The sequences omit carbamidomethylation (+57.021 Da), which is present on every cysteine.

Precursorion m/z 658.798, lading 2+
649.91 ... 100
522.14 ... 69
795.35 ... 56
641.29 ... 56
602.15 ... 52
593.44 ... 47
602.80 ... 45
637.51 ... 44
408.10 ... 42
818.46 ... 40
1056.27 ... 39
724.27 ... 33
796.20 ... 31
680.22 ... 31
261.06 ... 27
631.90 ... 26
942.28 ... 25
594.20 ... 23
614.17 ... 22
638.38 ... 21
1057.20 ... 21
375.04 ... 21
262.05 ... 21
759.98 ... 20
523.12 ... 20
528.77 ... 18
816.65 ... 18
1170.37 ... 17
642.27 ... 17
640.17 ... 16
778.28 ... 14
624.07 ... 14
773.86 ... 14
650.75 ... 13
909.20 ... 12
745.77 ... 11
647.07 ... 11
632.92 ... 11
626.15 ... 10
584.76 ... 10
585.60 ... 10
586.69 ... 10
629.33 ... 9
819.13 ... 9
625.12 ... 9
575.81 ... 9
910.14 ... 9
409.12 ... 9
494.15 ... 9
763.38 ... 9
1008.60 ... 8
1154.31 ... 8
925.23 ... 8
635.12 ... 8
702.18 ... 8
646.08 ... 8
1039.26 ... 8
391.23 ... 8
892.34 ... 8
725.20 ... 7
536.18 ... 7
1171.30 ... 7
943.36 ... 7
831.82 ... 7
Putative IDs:
1. (ac)-AFNFDSGQFNK (0.99)
Modifications: acetylation on the N-terminus
Formula: C60H81N15O19
Monoisotopic mass: 1315.5833 Da
Share of listed intensity explained: 54%
Cleavages seen: 9 of 10
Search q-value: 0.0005
Protein: Cilia- and flagella-associated protein 126 (PIBRA_LOCUS10842, A0A9P0TLZ8)
Order taken from the database: F9-N10
Peak identities:
  261.06 b2 or y2
  375.04 b3
  391.23 y3-NH3
  408.10 y3
  409.12 y3 M+1
  494.15 a4
  522.14 b4
  523.12 b4 M+1
  528.77 y9(2+)
  536.18 y4
  593.44 y5
  602.15 y10(2+)
  649.91 p-H2O(2+)
  680.22 y6
  724.27 b6
  725.20 b6 M+1
  778.28 y7-NH3
  795.35 y7
  796.20 y7 M+1
  892.34 b8-NH3
  909.20 b8
  925.23 y8-NH3
  942.28 y8
  943.36 y8 M+1
  1056.27 y9 or b9
  1170.37 b10
  1171.30 b10 M+1

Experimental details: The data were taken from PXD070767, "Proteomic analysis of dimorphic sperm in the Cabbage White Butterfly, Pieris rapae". Sampled organism(s): Pieris rapae rapae. Conditions of this sample: health: wild-caught adult male. The digest was prepared with trypsin. Acquisition details: instrument Orbitrap Fusion Lumos, fragmentation CID. MS2 resolution: low (0.5 m/z tolerance).